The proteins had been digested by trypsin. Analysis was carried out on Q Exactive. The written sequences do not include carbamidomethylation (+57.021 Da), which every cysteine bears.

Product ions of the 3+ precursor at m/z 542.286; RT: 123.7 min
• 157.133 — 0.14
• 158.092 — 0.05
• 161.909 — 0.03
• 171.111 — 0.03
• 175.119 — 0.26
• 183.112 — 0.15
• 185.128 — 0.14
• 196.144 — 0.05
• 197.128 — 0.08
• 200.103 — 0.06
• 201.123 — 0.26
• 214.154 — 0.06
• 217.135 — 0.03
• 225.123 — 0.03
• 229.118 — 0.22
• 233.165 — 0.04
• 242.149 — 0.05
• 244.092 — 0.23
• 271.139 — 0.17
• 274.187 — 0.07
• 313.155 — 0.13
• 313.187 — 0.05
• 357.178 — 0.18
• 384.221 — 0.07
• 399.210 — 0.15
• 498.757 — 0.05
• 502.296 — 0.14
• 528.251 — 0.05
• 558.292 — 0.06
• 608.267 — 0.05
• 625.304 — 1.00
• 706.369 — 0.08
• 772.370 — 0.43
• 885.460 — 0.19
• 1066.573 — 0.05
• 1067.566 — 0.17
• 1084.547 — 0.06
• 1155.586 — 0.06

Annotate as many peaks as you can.
175.119  y1+ +R
399.210  y3+ +HS
528.251  y4+ +E
625.304  y5+ +P
313.155  y5++
772.370  y6+ +F
885.460  y7+ +L
1084.547  y9+ +AQ
1155.586  y10+ +A
229.118  b2+ +LD
357.178  b3+ +Q
158.092  y1-NH3+
201.123  a2+
157.133  internal IA-CO
185.128  internal IA
200.103  internal AQ
214.154  internal QI-CO
242.149  internal QI
244.092  internal DQ
271.139  internal AAQ
313.187  internal QIA
384.221  internal QIAA

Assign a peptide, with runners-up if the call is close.
LDQIAAQLFPEHSR, high

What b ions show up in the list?
b2 and b3.

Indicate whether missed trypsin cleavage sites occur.
Zero missed sites.

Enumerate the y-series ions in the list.
y1, y3, y4, y5, y6, y7, y9 and y10.